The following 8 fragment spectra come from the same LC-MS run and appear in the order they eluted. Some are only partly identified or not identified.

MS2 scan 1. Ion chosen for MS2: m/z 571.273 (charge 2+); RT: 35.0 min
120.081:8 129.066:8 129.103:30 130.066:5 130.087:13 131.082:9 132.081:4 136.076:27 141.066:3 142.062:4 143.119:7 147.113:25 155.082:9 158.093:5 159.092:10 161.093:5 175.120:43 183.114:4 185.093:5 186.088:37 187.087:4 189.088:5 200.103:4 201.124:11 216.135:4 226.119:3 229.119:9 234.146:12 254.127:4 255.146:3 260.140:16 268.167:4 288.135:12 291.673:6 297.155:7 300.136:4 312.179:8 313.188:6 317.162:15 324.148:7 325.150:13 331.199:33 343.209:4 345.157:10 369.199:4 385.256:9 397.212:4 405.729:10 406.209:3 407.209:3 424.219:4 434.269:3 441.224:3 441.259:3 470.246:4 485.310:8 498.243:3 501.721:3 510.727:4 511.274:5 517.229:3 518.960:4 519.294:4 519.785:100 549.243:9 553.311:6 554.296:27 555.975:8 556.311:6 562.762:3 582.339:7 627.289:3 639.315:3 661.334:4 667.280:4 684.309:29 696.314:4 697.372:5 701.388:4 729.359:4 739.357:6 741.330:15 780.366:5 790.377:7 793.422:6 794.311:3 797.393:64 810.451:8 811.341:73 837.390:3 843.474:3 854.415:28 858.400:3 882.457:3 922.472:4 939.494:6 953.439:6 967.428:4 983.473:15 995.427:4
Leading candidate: [Carbamidomethyl]-TWLNEEHR (likely)
Annotated peaks: 175.120 -> y_1; 312.179 -> y_2; 441.224 -> y_3; 684.309 -> y_5; 797.393 -> y_6; 983.473 -> y_7; 345.157 -> b_2; 967.428 -> b_7; 158.093 -> y_1-NH3; 667.280 -> y_5-NH3; 780.366 -> y_6-NH3; 131.082 -> a_1; 317.162 -> a_2; 562.762 -> parent-NH3++; 159.092 -> Imm-W

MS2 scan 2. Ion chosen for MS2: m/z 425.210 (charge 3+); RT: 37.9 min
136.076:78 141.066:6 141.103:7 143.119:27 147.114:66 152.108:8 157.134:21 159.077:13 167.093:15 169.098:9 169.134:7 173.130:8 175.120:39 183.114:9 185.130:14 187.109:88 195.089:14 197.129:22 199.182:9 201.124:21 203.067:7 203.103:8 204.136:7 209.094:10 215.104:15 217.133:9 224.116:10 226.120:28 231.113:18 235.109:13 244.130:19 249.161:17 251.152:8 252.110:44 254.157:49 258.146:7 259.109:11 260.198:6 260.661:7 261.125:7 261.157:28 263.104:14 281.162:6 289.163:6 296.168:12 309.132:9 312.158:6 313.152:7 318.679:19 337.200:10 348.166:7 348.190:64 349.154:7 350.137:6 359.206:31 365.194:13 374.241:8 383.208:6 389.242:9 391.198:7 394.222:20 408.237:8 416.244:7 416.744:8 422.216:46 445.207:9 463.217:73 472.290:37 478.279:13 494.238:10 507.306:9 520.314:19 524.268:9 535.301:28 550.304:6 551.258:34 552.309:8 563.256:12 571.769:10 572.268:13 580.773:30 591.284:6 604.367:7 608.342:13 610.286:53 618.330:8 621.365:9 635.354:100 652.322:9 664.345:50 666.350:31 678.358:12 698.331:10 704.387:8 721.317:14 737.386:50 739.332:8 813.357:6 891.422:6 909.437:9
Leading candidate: IGH[Carbamidomethyl]GLEFDSNK (likely); alternatively [Carbamidomethyl]-IGHGLEFDSNK (unlikely)
The peaks do not settle the modification site.
Annotated peaks (best match): 147.114 -> y_1; 261.157 -> y_2; 348.190 -> y_3; 463.217 -> y_4; 610.286 -> y_5; 739.332 -> y_6; 909.437 -> y_8; 580.773 -> y_10++; 365.194 -> b_3; 422.216 -> b_4; 535.301 -> b_5; 664.345 -> b_6; 244.130 -> y_2-NH3; 445.207 -> y_4-H2O; 721.317 -> y_6-H2O; 891.422 -> y_8-H2O; 571.769 -> y_10-H2O++; 143.119 -> a_2; 337.200 -> a_3; 394.222 -> a_4; 507.306 -> a_5; 309.132 -> internal GH[Carbamidomethyl]G; 350.137 -> internal FDS; 494.238 -> internal H[Carbamidomethyl]GLE; 572.268 -> y_10-H2O++ M+1

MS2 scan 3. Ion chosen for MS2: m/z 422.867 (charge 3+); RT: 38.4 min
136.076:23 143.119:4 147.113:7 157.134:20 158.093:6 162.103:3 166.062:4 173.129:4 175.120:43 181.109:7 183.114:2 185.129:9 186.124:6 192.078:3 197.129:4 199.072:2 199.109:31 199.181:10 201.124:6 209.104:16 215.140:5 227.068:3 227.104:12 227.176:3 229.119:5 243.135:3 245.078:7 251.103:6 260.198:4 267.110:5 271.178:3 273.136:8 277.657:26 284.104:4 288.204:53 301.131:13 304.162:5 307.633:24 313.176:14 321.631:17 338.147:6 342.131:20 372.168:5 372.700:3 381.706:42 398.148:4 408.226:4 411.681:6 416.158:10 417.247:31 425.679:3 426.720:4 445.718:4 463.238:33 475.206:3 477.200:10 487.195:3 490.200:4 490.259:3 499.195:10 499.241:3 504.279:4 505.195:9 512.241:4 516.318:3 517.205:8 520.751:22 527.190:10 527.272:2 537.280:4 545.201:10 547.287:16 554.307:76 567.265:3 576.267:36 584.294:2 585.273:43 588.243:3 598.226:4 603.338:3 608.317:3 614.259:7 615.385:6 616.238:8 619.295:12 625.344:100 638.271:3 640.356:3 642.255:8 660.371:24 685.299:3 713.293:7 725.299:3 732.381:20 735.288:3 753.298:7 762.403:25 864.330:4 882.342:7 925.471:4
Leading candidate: PEDYHAHEIR (confident)
Annotated peaks: 175.120 -> y_1; 288.204 -> y_2; 417.247 -> y_3; 554.307 -> y_4; 277.657 -> y_4++; 625.344 -> y_5; 313.176 -> y_5++; 762.403 -> y_6; 381.706 -> y_6++; 925.471 -> y_7; 463.238 -> y_7++; 520.751 -> y_8++; 585.273 -> y_9++; 227.104 -> b_2; 342.131 -> b_3; 505.195 -> b_4; 642.255 -> b_5; 321.631 -> b_5++; 713.293 -> b_6; 425.679 -> b_7++; 490.200 -> b_8++; 158.093 -> y_1-NH3; 271.178 -> y_2-NH3; 537.280 -> y_4-NH3; 608.317 -> y_5-NH3; 372.700 -> y_6-H2O++; 512.241 -> y_8-NH3++; 576.267 -> y_9-H2O++; 199.109 -> a_2; 477.200 -> a_4; 614.259 -> a_5; 685.299 -> a_6; 181.109 -> internal HA-CO; 209.104 -> internal HA; 215.140 -> internal EI-CO; 227.068 -> internal ED-H2O; 243.135 -> internal EI; 245.078 -> internal ED; 267.110 -> internal HE; 273.136 -> internal YH-CO; 301.131 -> internal YH; 338.147 -> internal AHE; 372.168 -> internal YHA; 416.158 -> internal DYH; 475.206 -> internal HAHE; 487.195 -> internal DYHA; 545.201 -> internal EDYH; 136.076 -> Imm-Y

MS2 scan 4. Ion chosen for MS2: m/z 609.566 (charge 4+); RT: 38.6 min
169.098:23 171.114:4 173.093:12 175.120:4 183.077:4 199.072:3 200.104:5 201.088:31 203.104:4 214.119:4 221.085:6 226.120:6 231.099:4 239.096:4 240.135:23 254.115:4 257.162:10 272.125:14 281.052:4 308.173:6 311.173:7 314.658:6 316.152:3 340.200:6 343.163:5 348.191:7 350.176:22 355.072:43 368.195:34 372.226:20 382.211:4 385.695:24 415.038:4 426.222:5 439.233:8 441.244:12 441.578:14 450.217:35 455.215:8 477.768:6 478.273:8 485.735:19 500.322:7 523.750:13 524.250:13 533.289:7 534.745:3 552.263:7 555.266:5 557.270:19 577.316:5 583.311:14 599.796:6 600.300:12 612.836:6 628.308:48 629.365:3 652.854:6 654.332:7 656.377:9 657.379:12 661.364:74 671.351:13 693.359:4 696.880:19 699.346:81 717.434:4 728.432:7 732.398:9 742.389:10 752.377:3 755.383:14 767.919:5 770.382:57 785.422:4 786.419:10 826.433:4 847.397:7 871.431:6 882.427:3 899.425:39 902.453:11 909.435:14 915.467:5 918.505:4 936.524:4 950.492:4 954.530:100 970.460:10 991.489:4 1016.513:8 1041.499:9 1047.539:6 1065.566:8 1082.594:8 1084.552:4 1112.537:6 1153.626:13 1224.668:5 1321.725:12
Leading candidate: RAEAEAAAEAAAPAAQPEVEKPQK selected as M+2 (confident)
Annotated peaks: 372.226 -> y_3; 500.322 -> y_4; 629.365 -> y_5; 728.432 -> y_6; 954.530 -> y_8; 477.768 -> y_8++; 1082.594 -> y_9; 1153.626 -> y_10; 577.316 -> y_10++; 1224.668 -> y_11; 612.836 -> y_11++; 1321.725 -> y_12; 661.364 -> y_12++; 441.244 -> y_12+++; 696.880 -> y_13++; 732.398 -> y_14++; 767.919 -> y_15++; 557.270 -> b_5; 628.308 -> b_6; 314.658 -> b_6++; 699.346 -> b_7; 350.176 -> b_7++; 770.382 -> b_8; 385.695 -> b_8++; 899.425 -> b_9; 450.217 -> b_9++; 970.460 -> b_10; 485.735 -> b_10++; 1041.499 -> b_11; 1112.537 -> b_12; 257.162 -> y_2-H2O; 936.524 -> y_8-H2O; 1065.566 -> y_9-NH3; 533.289 -> y_9-NH3++; 652.854 -> y_12-NH3++; 752.377 -> b_8-H2O; 671.351 -> a_7; 742.389 -> a_8; 871.431 -> a_9; 169.098 -> internal AP; 173.093 -> internal AE-CO; 183.077 -> internal AE-H2O; 200.104 -> internal AQ; 201.088 -> internal AE; 214.119 -> internal AAA; 226.120 -> internal QP; 240.135 -> internal AAP; 254.115 -> internal AEA-H2O; 272.125 -> internal AEA; 311.173 -> internal AAAP; 343.163 -> internal AEAA; 368.195 -> internal PAAQ; 455.215 -> internal PEVE; 583.311 -> internal PEVEK; 441.578 -> y_12+++ M+1; 478.273 -> y_8++ M+1

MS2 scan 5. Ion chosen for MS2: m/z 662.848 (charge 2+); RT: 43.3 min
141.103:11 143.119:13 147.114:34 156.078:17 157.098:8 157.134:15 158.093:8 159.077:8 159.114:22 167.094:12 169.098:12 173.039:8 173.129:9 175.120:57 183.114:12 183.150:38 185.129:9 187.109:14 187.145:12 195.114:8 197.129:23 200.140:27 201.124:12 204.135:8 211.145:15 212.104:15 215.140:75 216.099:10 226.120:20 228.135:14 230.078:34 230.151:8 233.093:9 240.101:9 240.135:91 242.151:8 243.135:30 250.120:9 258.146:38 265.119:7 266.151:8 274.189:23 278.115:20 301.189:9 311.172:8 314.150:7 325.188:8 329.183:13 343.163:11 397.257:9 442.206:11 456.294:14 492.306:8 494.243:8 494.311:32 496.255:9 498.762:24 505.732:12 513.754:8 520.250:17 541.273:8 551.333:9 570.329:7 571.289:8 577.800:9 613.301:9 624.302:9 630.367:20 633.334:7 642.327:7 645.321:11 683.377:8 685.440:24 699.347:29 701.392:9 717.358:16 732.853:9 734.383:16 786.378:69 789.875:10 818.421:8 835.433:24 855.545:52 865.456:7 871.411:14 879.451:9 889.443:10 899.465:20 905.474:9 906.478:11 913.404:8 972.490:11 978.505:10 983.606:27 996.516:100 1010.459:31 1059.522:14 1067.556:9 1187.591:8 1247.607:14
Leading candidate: GSLAPISGTVQSAH (confident)
Annotated peaks: 156.078 -> y_1; 314.150 -> y_3; 442.206 -> y_4; 541.273 -> y_5; 642.327 -> y_6; 699.347 -> y_7; 786.378 -> y_8; 899.465 -> y_9; 996.516 -> y_10; 498.762 -> y_10++; 1067.556 -> y_11; 258.146 -> b_3; 329.183 -> b_4; 683.377 -> b_8; 978.505 -> y_10-H2O; 240.135 -> b_3-H2O; 311.172 -> b_4-H2O; 230.151 -> a_3; 301.189 -> a_4

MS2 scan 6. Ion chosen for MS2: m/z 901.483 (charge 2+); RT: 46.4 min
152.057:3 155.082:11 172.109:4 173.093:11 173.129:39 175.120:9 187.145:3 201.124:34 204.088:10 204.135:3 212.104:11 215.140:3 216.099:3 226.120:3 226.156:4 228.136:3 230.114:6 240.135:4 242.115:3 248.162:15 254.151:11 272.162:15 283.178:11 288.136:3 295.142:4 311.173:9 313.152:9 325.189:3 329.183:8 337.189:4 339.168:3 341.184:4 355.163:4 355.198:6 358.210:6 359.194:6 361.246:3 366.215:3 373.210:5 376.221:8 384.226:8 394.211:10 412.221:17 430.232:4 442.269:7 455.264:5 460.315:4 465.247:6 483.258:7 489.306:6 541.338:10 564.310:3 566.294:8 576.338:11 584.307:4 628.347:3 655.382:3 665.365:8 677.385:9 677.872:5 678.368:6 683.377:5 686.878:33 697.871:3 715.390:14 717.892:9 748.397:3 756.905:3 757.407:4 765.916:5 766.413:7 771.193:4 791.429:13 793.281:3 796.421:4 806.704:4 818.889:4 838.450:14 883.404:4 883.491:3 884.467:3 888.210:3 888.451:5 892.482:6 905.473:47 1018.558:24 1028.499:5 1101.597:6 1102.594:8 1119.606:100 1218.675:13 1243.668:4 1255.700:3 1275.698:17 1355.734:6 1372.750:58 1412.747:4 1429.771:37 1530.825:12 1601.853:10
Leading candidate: TVATGPGVTINNTSLQTK (confident)
Annotated peaks: 248.162 -> y_2; 376.221 -> y_3; 489.306 -> y_4; 576.338 -> y_5; 677.385 -> y_6; 791.429 -> y_7; 905.473 -> y_8; 1018.558 -> y_9; 1119.606 -> y_10; 1218.675 -> y_11; 1275.698 -> y_12; 1372.750 -> y_13; 686.878 -> y_13++; 1429.771 -> y_14; 715.390 -> y_14++; 1530.825 -> y_15; 765.916 -> y_15++; 1601.853 -> y_16; 201.124 -> b_2; 272.162 -> b_3; 373.210 -> b_4; 430.232 -> b_5; 584.307 -> b_7; 683.377 -> b_8; 358.210 -> y_3-H2O; 359.194 -> y_3-NH3; 888.451 -> y_8-NH3; 1101.597 -> y_10-H2O; 1355.734 -> y_13-NH3; 677.872 -> y_13-H2O++; 678.368 -> y_13-NH3++; 1412.747 -> y_14-NH3; 756.905 -> y_15-H2O++; 757.407 -> y_15-NH3++; 254.151 -> b_3-H2O; 355.198 -> b_4-H2O; 412.221 -> b_5-H2O; 566.294 -> b_7-H2O; 665.365 -> b_8-H2O; 766.413 -> b_9-H2O; 173.129 -> a_2; 655.382 -> a_8; 892.482 -> parent-H2O++; 155.082 -> internal GP; 173.093 -> internal AT; 187.145 -> internal TI-CO; 212.104 -> internal GPG; 215.140 -> internal TI; 216.099 -> internal NT; 228.136 -> internal IN; 230.114 -> internal QT; 311.173 -> internal GPGV; 313.152 -> internal TGPG; 329.183 -> internal TIN; 1102.594 -> y_10-H2O M+1

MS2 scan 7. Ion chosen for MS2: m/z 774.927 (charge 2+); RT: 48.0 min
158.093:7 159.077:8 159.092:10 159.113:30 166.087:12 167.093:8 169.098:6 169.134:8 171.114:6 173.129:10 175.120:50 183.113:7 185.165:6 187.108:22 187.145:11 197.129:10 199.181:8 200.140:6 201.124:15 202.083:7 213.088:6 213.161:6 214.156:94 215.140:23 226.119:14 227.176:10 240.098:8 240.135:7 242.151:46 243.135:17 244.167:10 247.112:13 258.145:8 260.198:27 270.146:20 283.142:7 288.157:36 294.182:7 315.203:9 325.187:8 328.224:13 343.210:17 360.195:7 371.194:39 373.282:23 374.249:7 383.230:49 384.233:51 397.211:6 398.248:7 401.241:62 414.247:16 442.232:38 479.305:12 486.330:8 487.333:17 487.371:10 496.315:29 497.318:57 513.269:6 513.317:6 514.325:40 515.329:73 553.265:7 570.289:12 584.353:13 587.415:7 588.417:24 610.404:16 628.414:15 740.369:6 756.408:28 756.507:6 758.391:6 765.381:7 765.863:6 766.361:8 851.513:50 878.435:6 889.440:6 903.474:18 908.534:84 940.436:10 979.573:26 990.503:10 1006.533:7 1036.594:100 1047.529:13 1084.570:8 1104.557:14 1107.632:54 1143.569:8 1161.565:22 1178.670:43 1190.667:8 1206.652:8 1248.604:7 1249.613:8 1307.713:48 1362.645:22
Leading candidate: [Carbamidomethyl]-ALEAAGAGPGLAVAPAR (likely)
Annotated peaks: 175.120 -> y_1; 343.210 -> y_3; 414.247 -> y_4; 513.317 -> y_5; 584.353 -> y_6; 851.513 -> y_9; 908.534 -> y_10; 979.573 -> y_11; 1036.594 -> y_12; 1107.632 -> y_13; 1178.670 -> y_14; 1307.713 -> y_15; 242.151 -> b_2; 371.194 -> b_3; 442.232 -> b_4; 513.269 -> b_5; 570.289 -> b_6; 1206.652 -> b_14; 158.093 -> y_1-NH3; 214.156 -> a_2; 226.119 -> internal AGP; 240.135 -> internal APA; 283.142 -> internal GAGP; 325.187 -> internal GPGL

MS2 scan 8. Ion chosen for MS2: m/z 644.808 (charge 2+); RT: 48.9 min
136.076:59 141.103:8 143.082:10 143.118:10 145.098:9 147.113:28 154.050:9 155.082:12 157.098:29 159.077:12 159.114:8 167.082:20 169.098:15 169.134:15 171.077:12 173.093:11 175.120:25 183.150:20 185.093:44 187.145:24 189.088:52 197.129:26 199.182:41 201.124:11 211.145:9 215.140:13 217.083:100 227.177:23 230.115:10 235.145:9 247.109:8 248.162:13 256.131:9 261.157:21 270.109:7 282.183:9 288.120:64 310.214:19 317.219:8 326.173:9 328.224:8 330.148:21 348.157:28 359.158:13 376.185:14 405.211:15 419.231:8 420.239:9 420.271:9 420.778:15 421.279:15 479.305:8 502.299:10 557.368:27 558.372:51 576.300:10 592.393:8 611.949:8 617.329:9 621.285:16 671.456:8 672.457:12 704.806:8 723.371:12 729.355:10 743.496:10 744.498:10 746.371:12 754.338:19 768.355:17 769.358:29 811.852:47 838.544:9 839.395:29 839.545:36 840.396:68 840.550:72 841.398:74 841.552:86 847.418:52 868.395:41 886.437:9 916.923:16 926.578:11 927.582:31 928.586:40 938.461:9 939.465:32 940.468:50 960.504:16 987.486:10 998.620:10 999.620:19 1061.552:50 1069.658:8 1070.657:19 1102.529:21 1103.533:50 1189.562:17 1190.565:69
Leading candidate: ATETYFSLN[Deamidated]NK (likely); alternatively ATETYFSLNN[Deamidated]K (unlikely)
The peaks do not settle the modification site.
Annotated peaks (best match): 147.113 -> y_1; 261.157 -> y_2; 376.185 -> y_3; 576.300 -> y_5; 723.371 -> y_6; 886.437 -> y_7; 987.486 -> y_8; 173.093 -> b_2; 359.158 -> y_3-NH3; 155.082 -> b_2-H2O; 145.098 -> a_2; 136.076 -> Imm-Y

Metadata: Digestion was done with trypsin. MS/MS on Orbitrap Fusion, fragmentation by HCD.